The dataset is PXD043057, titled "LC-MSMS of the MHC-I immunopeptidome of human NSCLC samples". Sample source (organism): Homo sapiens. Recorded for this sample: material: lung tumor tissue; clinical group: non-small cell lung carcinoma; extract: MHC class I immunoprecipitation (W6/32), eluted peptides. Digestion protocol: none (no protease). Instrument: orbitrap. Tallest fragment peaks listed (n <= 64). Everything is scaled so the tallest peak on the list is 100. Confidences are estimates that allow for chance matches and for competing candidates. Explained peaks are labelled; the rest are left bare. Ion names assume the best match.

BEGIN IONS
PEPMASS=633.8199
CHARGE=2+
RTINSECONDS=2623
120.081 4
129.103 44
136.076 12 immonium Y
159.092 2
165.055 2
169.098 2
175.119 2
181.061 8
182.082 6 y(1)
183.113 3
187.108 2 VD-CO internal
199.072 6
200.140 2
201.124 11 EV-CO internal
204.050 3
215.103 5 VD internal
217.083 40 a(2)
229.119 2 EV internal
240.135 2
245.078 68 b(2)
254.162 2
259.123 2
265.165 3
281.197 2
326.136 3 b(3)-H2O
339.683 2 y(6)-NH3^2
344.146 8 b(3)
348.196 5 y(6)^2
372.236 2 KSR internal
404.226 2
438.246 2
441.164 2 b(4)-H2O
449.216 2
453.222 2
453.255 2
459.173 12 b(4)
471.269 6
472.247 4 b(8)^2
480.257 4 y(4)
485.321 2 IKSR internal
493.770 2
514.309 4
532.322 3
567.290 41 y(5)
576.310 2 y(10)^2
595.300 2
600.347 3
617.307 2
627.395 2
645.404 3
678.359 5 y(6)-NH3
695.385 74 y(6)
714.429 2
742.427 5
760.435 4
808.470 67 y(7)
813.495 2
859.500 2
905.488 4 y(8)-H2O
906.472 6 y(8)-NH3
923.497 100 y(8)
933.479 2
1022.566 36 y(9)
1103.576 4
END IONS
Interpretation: DEVDIKSRAAY
Certainty: near certain, 99%
Elemental formula: C54H87N15O20
Monoisotopic mass: 1265.6252 Da
Cleavages seen: 9 of 10
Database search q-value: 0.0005
From protein: Alpha-ketoglutarate-dependent dioxygenase FTO (FTO, Q9C0B1)
Residues: 189-199
Species: Homo sapiens
Precursor neutral mass: 1265.625 Da